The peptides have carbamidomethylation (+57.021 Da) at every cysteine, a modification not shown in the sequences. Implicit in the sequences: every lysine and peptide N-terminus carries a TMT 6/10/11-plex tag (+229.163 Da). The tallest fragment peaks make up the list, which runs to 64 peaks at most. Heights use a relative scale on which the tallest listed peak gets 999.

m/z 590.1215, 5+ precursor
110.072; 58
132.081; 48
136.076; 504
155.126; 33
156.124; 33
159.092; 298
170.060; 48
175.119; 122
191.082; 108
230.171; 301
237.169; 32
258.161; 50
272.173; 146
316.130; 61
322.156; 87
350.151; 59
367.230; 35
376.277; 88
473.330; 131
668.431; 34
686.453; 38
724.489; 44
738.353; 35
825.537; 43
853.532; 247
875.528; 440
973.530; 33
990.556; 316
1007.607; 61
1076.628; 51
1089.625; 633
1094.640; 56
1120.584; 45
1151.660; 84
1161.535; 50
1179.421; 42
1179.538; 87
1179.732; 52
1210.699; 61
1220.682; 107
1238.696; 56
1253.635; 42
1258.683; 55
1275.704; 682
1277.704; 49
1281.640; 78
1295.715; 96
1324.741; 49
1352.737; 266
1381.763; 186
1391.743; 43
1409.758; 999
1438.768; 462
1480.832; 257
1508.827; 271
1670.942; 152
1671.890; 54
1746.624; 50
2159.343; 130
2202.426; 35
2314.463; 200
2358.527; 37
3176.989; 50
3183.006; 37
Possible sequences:
- HKEPGSGSGGGVYWVDSQQKR [99%]
Mods: only the fixed ones; Calculated monoisotopic mass: 2945.5716 Da; Error: -0.2 ppm; Backbone bonds with an ion: 16 of 20; Organism: Homo sapiens; Order not fixed by the main ion series: P4-G5, S17-K20
Fragment annotation: imm H (110.072) | imm Y (136.076) | imm W (159.092) | y1 (175.119) | intact tag (230.171) | int YW-CO (322.156) | int YW (350.151) | b1 (367.230) | b2 (724.489) | a3 (825.537) | b3 (853.532) | y5 (875.528) | y6-NH3 (973.530) | y6 (990.556) | b5 (1007.607) | b6-H2O (1076.628) | y7 (1089.625) | b6 (1094.640) | b7 (1151.660) | a8 (1210.699) | b8-H2O (1220.682) | b8 (1238.696) | y8-NH3 (1258.683) | y8 (1275.704) | b9-H2O (1277.704) | b9 (1295.715) | a10 (1324.741) | b10 (1352.737) | a11 (1381.763) | b11-H2O (1391.743) | b11 (1409.758) | y9 (1438.768) | a12 (1480.832) | b12 (1508.827) | b13 (1671.890)

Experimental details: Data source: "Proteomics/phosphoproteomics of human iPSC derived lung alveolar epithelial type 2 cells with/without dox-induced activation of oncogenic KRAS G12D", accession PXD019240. This one is from Homo sapiens. Sample details: strain: iPSC line with NKX2-1 GFP and SFTPC tdTomato reporters; material: iPSC-derived alveolar epithelial type 2 cells; genotype: doxycycline-inducible KRAS G12D in AAVS1; extract: whole proteome; tmt mix: doxycycline vs vehicle. The proteins had been digested by trypsin. Data acquired on Q Exactive HF-X. Multiply charged fragments may be listed at their singly charged m/z, since the data were charge-deconvoluted.